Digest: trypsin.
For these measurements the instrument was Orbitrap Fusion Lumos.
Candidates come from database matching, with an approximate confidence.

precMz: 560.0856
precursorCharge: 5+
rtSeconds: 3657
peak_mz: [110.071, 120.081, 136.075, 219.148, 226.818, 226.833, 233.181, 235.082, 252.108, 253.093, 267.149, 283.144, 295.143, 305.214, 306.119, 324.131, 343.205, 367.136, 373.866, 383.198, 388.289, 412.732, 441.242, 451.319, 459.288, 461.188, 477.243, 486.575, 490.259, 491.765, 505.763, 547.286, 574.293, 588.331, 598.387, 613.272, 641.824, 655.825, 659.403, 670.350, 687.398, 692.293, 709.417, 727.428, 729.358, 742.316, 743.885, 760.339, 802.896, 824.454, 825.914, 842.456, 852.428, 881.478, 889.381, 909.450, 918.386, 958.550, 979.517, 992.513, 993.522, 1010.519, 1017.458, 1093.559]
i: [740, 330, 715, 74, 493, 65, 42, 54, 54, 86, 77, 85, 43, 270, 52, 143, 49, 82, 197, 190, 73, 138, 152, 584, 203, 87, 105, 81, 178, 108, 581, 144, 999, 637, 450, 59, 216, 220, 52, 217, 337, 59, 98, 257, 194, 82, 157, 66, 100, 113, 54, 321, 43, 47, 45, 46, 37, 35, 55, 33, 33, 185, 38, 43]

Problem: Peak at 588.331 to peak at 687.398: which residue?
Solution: gap=99.067; residue=valine (V); residue mass=99.068

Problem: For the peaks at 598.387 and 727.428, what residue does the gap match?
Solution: Gap 129.041: glutamate (E), residue mass 129.043.

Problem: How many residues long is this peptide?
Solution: 18 amino acid residues.

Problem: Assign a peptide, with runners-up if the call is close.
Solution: [TMTpro]-PGEVHGEHYFFVNHDEFK[TMTpro]
Reliability: confident

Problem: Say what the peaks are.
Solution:
mz,ion
110.071,Imm-H
120.081,Imm-F
136.075,Imm-Y
252.108,internal NH
253.093,internal HD
267.149,internal FF-CO
295.143,internal FF
305.214,whole tag
306.119,internal HGE-H2O
324.131,internal HGE
367.136,internal NHD
383.198,b8 3+
412.732,b5 2+
441.242,b6 2+
451.319,y1
459.288,b2
461.188,internal HGEH
486.575,b10 3+
490.259,y5 2+
505.763,b7 2+
547.286,y6 2+
574.293,b8 2+
588.331,b3
598.387,y2
655.825,b9 2+
659.403,a4
670.350,y8 2+
687.398,b4
709.417,y3-H2O
727.428,y3
729.358,b10 2+
743.885,y9 2+
802.896,b11 2+
824.454,b5
842.456,y4
852.428,b12 2+
881.478,b6
909.450,b13 2+
979.517,y5
992.513,b7-H2O
993.522,b7-H2O isotope
1010.519,b7
1093.559,y6